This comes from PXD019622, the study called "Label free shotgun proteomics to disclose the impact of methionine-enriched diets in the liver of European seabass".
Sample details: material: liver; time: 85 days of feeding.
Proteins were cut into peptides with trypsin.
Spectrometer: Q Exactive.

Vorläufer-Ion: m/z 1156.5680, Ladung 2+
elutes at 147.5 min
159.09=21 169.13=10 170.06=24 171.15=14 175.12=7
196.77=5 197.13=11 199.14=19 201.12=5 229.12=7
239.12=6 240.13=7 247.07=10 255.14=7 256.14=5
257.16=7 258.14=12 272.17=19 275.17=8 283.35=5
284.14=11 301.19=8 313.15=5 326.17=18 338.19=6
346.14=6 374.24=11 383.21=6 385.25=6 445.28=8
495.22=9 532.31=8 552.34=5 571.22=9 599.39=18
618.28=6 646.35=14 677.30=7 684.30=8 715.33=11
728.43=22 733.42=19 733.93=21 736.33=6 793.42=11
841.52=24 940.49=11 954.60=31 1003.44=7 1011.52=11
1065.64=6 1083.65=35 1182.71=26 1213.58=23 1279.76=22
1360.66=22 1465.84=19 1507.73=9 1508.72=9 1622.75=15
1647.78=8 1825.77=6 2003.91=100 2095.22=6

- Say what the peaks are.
    1213.58 y11+
  1360.66 y12+
  199.14 b2+
  1622.75 y14+
  646.35 y6+
  171.15 a2+
  258.14 y2-NH3+
  793.42 y7+
  1011.52 y9+
  374.24 y3+
  940.49 y8+
  1508.72 y13+ isotope
  1507.73 y13+
  532.31 y5+
  445.28 y4+
  275.17 y2+
  257.16 y2-H2O+

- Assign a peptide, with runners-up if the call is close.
  VVFSGSLDFFSDAFFNSAVQK
How sure: 99%
Also possible: none in contention

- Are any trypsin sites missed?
  No missed sites.